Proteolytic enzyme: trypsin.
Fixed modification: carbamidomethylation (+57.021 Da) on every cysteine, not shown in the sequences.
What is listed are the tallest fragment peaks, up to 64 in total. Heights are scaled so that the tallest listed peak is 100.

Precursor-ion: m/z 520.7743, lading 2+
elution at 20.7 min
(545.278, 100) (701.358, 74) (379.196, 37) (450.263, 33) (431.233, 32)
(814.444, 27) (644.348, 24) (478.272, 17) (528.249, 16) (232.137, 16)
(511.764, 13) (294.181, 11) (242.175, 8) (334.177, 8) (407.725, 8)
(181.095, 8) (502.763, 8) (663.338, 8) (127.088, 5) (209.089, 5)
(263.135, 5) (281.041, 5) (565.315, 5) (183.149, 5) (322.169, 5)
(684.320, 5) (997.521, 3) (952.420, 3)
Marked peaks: 232.137 y2, 431.233 y4, 545.278 y5, 644.348 y6, 701.358 y7, 814.444 y8, 407.725 y8^2, 528.249 y5-NH3, 684.320 y7-NH3, 209.089 b2-H2O, 322.169 b3-H2O, 379.196 b4-H2O, 478.272 b5-H2O, 663.338 b7-H2O, 511.764 precursor-H2O^2
First choice: EPLGVNAQGR
Confidence: 99%
Lower-ranked matches: none
Mods: none | Elemental formula: C43H73N15O15 | Error: -6.7 ppm | Backbone bonds with an ion: 6 of 9 | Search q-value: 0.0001 | Order not shown by the fragments: E1-P2, A7-Q8, G9-R10